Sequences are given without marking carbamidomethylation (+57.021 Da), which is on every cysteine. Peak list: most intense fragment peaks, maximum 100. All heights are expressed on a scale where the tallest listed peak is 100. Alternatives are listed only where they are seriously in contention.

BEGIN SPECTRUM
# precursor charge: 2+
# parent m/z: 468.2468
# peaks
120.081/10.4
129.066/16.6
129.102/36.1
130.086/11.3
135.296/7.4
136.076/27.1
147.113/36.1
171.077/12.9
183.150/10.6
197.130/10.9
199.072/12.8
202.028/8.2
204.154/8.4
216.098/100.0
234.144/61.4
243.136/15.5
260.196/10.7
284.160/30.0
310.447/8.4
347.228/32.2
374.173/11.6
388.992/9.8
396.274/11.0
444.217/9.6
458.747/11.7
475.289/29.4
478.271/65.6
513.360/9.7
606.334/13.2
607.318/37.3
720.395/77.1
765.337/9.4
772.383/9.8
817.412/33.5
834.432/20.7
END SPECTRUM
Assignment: TNLEMLSK (very strong, 99%)
Modified residues: none; Molecular formula: C39H70N10O14S; Calculated mass: 934.4794 Da; Share of listed intensity explained: 67%; Bonds covered: 7 of 7; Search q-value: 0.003; Observed mass: 934.479 Da; Residues whose order the peaks leave open: none
Peak identities:
y(1)-H2O+	129.102
y(1)-NH3+	130.086
y(1)+	147.113
b(2)-NH3+	199.072
b(2)+	216.098
y(2)+	234.144
int(LE)	243.136
y(3)+	347.228
int(LEM)	374.173
y(4)+	478.271
y(5)+	607.318
y(6)+	720.395
y(7)-NH3+	817.412
y(7)+	834.432

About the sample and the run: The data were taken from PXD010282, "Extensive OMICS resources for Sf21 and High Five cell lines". Species in the dataset: Spodoptera frugiperda and Trichoplusia ni. Recorded for this sample: strain: High Five; material: cells; extract: tryptic peptides, high pH reversed-phase prefractionated; method: MaxQuant Andromeda peak list, HCD FTMS. Proteins were digested with trypsin. Charge deconvolution was applied to those fragments whose charge was readable.